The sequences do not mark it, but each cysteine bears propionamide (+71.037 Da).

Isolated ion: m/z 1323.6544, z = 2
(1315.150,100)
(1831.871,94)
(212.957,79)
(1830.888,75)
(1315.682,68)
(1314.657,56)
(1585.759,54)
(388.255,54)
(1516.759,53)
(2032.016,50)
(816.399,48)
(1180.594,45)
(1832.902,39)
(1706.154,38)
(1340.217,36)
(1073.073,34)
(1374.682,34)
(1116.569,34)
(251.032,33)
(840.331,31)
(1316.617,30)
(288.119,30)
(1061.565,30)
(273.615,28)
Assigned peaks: 388.255: y4+, 1516.759: y14+, 1830.888: y17+, 288.119: b3+, 816.399: b8+, 1316.617: b13+, 1585.759: b15+, 1314.657: p-H2O++, 1315.150: p-NH3++
Likeliest peptide: GTEQSITVAQDEGIRPNTTMEGLAK
Match confidence: 90%
Modified residues: none; Calculated mass: 2645.2967 Da; Explained intensity: 43%; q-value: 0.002; Protein's organism: Bos taurus; Measured neutral mass: 2645.294 Da

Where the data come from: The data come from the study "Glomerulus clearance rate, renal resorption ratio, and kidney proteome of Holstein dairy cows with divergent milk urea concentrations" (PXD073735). Material from Bos taurus was analysed. Protease for the digest: trypsin. Instrument for these spectra: Q Exactive HF.